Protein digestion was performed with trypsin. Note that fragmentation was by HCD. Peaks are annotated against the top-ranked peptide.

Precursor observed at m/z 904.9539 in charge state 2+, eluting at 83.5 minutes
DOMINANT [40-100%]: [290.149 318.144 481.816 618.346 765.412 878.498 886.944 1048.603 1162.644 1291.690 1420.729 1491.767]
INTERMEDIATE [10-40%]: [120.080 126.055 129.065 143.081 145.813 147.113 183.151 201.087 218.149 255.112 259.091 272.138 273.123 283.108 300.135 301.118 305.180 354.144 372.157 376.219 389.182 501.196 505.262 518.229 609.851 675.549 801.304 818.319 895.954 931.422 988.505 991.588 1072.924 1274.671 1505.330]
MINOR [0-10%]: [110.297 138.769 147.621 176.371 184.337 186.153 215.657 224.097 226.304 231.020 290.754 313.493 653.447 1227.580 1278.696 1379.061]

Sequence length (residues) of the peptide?
16 residues long.

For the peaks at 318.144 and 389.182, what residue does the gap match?
Taking the difference yields 71.038, in agreement with alanine (A), residue mass 71.037.

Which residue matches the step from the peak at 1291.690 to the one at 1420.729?
The step is 129.039; glutamate (E) has residue mass 129.043 and matches it.

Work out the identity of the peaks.
y1 at 147.113 | y2 at 218.149 | y3 at 305.180 | y4 at 376.219 | y5 at 505.262 | y6 at 618.346 | y7 at 765.412 | y8 at 878.498 | y9 at 991.588 | y10 at 1048.603 | y11 at 1162.644 | y12 at 1291.690 | y13 at 1420.729 | y14 at 1491.767 | b2 at 318.144 | b3 at 389.182 | b4 at 518.229 | b8 at 931.422 | y12-NH3 at 1274.671 | b2-H2O at 300.135 | b2-NH3 at 301.118 | b3-NH3 at 372.157 | b4-NH3 at 501.196 | b7-NH3 at 801.304 | a1 at 143.081 | a2 at 290.149 | prec-H2O^2+ at 895.954 | internal AE at 201.087 | internal EE at 259.091 | immonium F at 120.080

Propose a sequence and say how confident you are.
#1 (+42.01)-QFAEENGLLFLEASAK: 99%

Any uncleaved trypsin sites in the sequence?
No site was missed.